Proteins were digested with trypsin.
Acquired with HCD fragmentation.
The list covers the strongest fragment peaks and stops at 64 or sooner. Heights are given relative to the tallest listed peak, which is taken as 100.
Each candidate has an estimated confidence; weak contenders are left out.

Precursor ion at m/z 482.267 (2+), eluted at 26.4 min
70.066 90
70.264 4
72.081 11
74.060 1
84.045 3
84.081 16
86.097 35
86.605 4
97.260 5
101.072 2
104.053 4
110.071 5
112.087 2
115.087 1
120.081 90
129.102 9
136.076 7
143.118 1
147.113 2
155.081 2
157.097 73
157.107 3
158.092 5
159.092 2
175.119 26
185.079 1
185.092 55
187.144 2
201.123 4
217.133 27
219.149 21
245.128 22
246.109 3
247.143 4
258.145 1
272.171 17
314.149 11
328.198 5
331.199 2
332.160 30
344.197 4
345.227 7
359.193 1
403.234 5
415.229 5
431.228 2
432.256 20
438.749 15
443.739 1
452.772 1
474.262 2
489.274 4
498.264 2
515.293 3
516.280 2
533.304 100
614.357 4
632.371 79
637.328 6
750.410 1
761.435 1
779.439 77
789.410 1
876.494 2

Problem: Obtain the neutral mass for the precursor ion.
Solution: 962.519 Da = 2 × (m/z − 1.00728).

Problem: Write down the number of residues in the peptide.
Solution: The peptide has 9 residues.

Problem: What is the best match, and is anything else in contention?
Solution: SPFVTSGIR
Estimated confidence: 0.99

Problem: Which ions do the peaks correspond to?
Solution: Imm-P (70.07) | Imm-V (72.08) | Imm-T (74.06) | Imm-L/I (86.10) | Imm-R-NH3 (112.09) | Imm-F (120.08) | a2 (157.10) | y1-H2O (157.11) | y1-NH3 (158.09) | y1 (175.12) | b2 (185.09) | int VT (201.12) | int PF-CO (217.13) | int FV-CO (219.15) | int PF (245.13) | int TSG (246.11) | int FV (247.14) | int SGI (258.15) | b3-H2O (314.15) | y3-NH3 (328.20) | b3 (332.16) | int PFV (344.20) | y3 (345.23) | int TSGI (359.19) | a4 (403.23) | y4-NH3 (415.23) | b4 (431.23) | y4 (432.26) | y8++ (438.75) | y5-H2O (515.29) | y5-NH3 (516.28) | y5 (533.30) | y6-H2O (614.36) | y6 (632.37) | y7-H2O (761.44) | y7 (779.44) | b8 (789.41) | y8 (876.49)

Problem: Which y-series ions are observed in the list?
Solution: y1, y3, y4, y5, y6, y7 and y8.

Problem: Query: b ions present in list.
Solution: b2, b3, b4 and b8.

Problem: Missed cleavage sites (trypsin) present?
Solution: Zero.